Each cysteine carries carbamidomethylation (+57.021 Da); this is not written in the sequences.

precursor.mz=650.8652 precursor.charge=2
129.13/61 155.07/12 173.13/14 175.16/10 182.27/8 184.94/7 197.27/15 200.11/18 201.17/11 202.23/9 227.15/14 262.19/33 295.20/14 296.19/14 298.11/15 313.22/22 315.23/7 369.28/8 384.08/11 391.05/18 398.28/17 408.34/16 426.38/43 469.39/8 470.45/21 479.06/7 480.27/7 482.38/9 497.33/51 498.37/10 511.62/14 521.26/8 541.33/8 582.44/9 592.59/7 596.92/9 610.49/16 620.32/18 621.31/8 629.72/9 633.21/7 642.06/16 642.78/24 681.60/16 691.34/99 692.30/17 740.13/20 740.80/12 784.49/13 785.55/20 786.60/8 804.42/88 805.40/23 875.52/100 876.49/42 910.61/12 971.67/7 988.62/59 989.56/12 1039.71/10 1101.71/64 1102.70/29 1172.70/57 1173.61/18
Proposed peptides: {"KALLAIANDESR": 0.99}
Formula: C55H97N17O19
Theoretical neutral mass: 1299.7147 Da
Share of listed intensity explained: 70%
Bond coverage: 10 of 11
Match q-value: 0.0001
Protein: Small ribosomal subunit protein uS14 (rpsN, A9W4S7)
Position in protein: 25-36
Species: Methylorubrum extorquens
Neutral mass: 1299.716 Da
Residues whose order the peaks leave open: N8-D9
Peak assignments: 175.16 [y1], 182.27 [b2-H2O], 200.11 [b2], 262.19 [y2], 295.20 [b3-H2O], 313.22 [b3], 398.28 [a4 or b8 2+], 408.34 [b4-H2O], 426.38 [b4], 469.39 [a5], 497.33 [b5], 498.37 [b5 isotope], 582.44 [a6], 592.59 [b6-H2O], 610.49 [b6], 620.32 [y5], 621.31 [y5 isotope], 642.06 [precursor-H2O 2+], 681.60 [b7], 691.34 [y6], 692.30 [y6 isotope], 804.42 [y7], 805.40 [y7 isotope], 875.52 [y8], 876.49 [y8 isotope], 910.61 [b9], 971.67 [y9-NH3], 988.62 [y9], 989.56 [y9 isotope], 1039.71 [b10], 1101.71 [y10], 1102.70 [y10 isotope], 1172.70 [y11], 1173.61 [y11 isotope]

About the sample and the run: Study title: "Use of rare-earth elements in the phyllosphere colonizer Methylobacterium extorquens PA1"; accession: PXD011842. The sample under study is from Methylorubrum extorquens PA1. Protease used: trypsin. Tandem mass spectra were obtained on Orbitrap Fusion by means of HCD fragmentation. MS2 resolution: low (0.5 m/z tolerance).